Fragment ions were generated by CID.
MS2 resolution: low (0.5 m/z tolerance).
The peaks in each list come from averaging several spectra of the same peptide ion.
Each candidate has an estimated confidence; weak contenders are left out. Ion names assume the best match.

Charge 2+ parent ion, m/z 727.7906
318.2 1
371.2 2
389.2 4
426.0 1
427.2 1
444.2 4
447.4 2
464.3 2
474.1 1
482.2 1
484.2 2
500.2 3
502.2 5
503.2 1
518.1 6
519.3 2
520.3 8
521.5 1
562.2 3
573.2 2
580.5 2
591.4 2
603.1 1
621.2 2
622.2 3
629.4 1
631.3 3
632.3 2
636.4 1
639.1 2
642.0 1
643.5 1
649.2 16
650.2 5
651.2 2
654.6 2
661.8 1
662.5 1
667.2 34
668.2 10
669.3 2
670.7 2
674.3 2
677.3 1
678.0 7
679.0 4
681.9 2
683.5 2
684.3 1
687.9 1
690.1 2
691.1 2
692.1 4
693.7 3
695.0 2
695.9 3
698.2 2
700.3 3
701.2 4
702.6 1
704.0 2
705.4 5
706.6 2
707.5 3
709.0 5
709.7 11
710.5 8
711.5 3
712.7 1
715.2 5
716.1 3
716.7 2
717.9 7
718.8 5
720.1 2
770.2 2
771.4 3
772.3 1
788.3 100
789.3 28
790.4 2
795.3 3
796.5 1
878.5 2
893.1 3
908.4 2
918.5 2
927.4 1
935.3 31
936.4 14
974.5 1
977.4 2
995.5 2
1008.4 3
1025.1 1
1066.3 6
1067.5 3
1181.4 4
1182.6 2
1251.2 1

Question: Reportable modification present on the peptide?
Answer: None to report.

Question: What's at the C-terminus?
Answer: K (lysine).

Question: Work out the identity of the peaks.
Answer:
- y5, 562.2
- y7 +PE, 788.3
- y8 +F, 935.3
- y9 +M, 1066.3
- y10 +D, 1181.4
- b4, 389.2
- b5 +M, 520.3
- b6 +F, 667.2
- b9 +PED, 1008.4
- y7-H2O, 770.2
- b4-H2O, 371.2
- b5-H2O, 502.2
- b6-H2O, 649.2
- b5-H2O M+1, 503.2
- b6-H2O M+1, 650.2
- b6 M+1, 668.2
- y7 M+1, 789.3
- y8 M+1, 936.4
- y9 M+1, 1067.5
- y10 M+1, 1182.6

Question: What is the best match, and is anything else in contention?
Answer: SGEDMFPEDENGK (confident)